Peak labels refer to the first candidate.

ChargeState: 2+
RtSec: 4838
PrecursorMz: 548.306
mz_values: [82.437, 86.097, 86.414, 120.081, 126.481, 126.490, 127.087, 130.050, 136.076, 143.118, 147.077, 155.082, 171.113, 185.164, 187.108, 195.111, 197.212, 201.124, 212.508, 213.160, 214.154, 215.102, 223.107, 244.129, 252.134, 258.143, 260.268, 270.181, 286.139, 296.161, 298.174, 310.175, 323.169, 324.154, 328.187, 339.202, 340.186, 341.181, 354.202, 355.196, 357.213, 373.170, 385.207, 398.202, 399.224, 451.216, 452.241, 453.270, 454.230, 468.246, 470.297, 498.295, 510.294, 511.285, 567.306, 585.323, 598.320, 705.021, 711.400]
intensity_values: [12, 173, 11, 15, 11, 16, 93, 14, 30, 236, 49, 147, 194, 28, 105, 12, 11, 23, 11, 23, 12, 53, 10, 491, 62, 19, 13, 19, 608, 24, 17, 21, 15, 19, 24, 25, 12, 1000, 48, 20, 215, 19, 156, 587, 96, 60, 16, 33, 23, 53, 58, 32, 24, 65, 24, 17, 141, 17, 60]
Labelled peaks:
- 147.077: y1
- 244.129: y2
- 341.181: y3
- 398.202: y4
- 511.285: y5
- 598.320: y6
- 711.400: y7
- 171.113: b2
- 286.139: b3
- 385.207: b4
- 498.295: b5
- 585.323: b6
- 130.050: y1-NH3
- 323.169: y3-H2O
- 324.154: y3-NH3
- 143.118: a2
- 258.143: a3
- 357.213: a4
- 470.297: a5
- 127.087: int. GP-CO
- 155.082: int. GP
- 185.164: int. VL-CO
- 187.108: int. DV-CO
- 195.111: int. PP
- 201.124: int. LS
- 213.160: int. VL
- 215.102: int. DV
- 252.134: int. GPP
- 328.187: int. LDV
- 355.196: int. SLGP
- 86.097: imm(L/I)
Top hit: GLDVLSLGPPQ
Certainty: 0.99
Modified residues: none; Theoretical neutral mass: 1094.5972 Da; Explained intensity: 87%; Cleavages seen: 9 of 10; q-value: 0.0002; Order not fixed by the main ion series: G1-L2

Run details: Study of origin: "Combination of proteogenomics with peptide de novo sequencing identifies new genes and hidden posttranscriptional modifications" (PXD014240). The sample originates from Sordaria macrospora. Recorded for this sample: strain: R19027 (wild type); genotype: wild type; genome: PRJNA391581; material: mycelium; time: 7 days; medium: BMM liquid medium; method: trypsin digestion, pH 8. Proteins were proteolysed with trypsin.